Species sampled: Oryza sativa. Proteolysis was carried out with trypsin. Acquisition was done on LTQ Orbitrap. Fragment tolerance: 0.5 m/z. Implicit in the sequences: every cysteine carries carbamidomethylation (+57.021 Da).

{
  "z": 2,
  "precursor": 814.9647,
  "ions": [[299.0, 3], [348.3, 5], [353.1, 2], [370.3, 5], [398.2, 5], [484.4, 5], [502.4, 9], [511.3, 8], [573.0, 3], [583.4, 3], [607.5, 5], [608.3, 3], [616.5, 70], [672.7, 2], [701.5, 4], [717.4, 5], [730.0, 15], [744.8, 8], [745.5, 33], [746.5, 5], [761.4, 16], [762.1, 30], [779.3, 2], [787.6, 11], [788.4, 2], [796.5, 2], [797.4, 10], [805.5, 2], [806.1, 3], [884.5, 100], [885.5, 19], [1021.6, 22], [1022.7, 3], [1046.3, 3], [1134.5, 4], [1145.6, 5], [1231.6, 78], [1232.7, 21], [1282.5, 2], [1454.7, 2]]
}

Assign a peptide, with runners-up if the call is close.
VAGGIPLHPGFVHATR (prob. 99%)

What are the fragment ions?
484.4 = y4 | 583.4 = y5 | 787.6 = y7 | 884.5 = y8 | 1021.6 = y9 | 511.3 = y9^2 | 1134.5 = y10 | 1231.6 = y11 | 616.5 = y11^2 | 701.5 = y13^2 | 730.0 = y14^2 | 398.2 = b5 | 745.5 = b8 | 1145.6 = b12 | 1282.5 = b13 | 1454.7 = b15 | 502.4 = y9-H2O^2 | 370.3 = a5 | 717.4 = a8 | 806.1 = prec-H2O^2 | 746.5 = b8 M+1 | 788.4 = y7 M+1 | 885.5 = y8 M+1 | 1022.7 = y9 M+1 | 1232.7 = y11 M+1

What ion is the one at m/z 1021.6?
At m/z 1021.6: y9, corresponding to the last 9 residues (HPGFVHATR), charge 1+.

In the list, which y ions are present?
y4, y5, y7, y8, y9, y10, y11, y13 and y14.